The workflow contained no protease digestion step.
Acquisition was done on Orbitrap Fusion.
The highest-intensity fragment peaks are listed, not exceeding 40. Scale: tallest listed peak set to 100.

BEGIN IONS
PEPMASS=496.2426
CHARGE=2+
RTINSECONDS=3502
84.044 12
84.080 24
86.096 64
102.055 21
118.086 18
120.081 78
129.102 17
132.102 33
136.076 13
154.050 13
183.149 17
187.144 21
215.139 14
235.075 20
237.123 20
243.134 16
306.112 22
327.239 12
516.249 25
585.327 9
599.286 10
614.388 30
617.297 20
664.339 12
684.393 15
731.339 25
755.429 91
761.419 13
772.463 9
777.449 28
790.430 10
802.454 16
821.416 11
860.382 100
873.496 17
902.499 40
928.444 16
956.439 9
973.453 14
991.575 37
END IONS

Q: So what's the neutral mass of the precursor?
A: From (m/z − 1.00728) × 2 we get 990.471 Da.

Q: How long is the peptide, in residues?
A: Length: 9 residues.

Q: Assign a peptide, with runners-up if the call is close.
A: SM[Oxidation]APLTNEI 0.99

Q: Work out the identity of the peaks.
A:
ion	m/z
imm. E-H2O	84.04
imm. L/I	86.10
imm. E	102.06
y1	132.10
b2	235.08
y2-H2O	243.13
b3	306.11
b5	516.25
b6-H2O	599.29
b6	617.30
b7	731.34
b8	860.38
Probable co-eluting peptide: KVIEDVAFA, 2+, precursor 496.28. Ions: y2 237.12, b5 585.33, b6 684.39, b7 755.43, b8 902.50